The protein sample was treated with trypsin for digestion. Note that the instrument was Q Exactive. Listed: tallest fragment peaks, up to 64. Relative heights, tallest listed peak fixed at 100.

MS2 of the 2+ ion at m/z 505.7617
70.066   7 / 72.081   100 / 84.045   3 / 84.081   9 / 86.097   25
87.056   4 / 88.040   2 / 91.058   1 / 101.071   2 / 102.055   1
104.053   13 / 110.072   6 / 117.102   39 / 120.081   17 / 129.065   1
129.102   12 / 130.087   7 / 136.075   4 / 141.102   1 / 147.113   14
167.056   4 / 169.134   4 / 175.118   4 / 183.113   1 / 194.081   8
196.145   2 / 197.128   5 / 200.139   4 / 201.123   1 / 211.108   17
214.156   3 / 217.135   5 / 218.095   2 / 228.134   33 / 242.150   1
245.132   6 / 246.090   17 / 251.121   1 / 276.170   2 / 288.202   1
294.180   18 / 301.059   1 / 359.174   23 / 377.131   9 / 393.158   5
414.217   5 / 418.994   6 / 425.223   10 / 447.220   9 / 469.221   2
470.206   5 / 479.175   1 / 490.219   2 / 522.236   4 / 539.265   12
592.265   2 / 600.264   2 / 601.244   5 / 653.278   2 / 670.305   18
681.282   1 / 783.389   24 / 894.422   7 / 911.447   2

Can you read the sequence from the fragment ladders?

From precursor m/z 505.7617 and charge 2+, the neutral mass comes to 1009.509 Da.

The y series goes from the C-terminus, and its starting value is water plus a proton (19.018):
y1 147.113: +128.095 = K
y2 294.180: +147.067 = F
y3 425.223: +131.043 = M
y4 539.265: +114.042 = N
y5 670.305: +131.040 = M
y6 783.389: +113.084 = L/I
y7 911.447: +128.058 = Q
Interval from the last y ion to the full peptide (MH+): 99.07 = V

The spectrum is assigned to VQIMNMFK, calculated mass 1009.509 Da. The ladders do not distinguish L from I.

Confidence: very strong
Explained peaks: imm. V (72.081) | imm. Q-NH3 (84.045) | imm. K-NH3 (84.081) | imm. L/I (86.097) | imm. N (87.056) | imm. Q (101.071) | imm. M (104.053) | imm. F (120.081) | y1-H2O (129.102) | y1-NH3 (130.087) | y1 (147.113) | a2 (200.139) | b2-NH3 (211.108) | internal-QI-CO (214.156) | internal-IM-CO (217.135) | internal-MN-CO (218.095) | b2 (228.134) | internal-QI (242.150) | internal-IM (245.132) | internal-MN (246.090) | y2-H2O (276.170) | y2 (294.180) | internal-IMN (359.174) | internal-MNM (377.131) | internal-NMF (393.158) | y3 (425.223) | internal-IMNM (490.219) | y4-NH3 (522.236) | y4 (539.265) | y5-NH3 (653.278) | y5 (670.305) | y6 (783.389) | y7-NH3 (894.422) | y7 (911.447)